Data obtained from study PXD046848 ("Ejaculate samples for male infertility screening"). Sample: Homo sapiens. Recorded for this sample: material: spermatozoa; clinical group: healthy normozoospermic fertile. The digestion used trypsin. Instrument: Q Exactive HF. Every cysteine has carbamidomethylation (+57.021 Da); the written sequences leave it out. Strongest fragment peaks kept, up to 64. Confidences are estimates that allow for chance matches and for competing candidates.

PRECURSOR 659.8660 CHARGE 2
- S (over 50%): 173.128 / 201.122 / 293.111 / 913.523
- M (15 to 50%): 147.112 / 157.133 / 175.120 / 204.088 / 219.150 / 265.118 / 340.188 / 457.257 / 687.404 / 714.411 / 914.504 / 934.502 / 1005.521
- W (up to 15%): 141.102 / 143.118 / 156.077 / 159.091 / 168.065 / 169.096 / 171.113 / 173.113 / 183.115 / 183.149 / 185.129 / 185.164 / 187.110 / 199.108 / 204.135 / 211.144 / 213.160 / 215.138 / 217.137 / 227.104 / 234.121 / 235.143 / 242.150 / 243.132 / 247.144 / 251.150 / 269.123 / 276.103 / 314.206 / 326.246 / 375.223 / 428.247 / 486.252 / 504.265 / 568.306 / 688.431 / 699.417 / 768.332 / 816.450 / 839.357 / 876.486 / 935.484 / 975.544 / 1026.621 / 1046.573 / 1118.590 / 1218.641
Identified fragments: {"y1+": 147.11, "a2+": 173.13, "b2-H2O+": 183.12, "b2+": 201.12, "int. LAG": 242.15, "b3+": 314.21, "int. PIE": 340.19, "y3+": 375.22, "y4-H2O+": 486.25, "y4+": 504.27, "y9+": 1005.52}
Candidate peptides:
#1 TVLAGYPIELDK [secure]
Calculated monoisotopic mass: 1317.7180 Da
Intensity explained: 27%
Bonds covered: 5 of 11
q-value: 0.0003
Protein: Coiled-coil domain-containing protein 183 (CCDC183, Q5T5S1)
Protein positions: 181-192
Protein's organism: Homo sapiens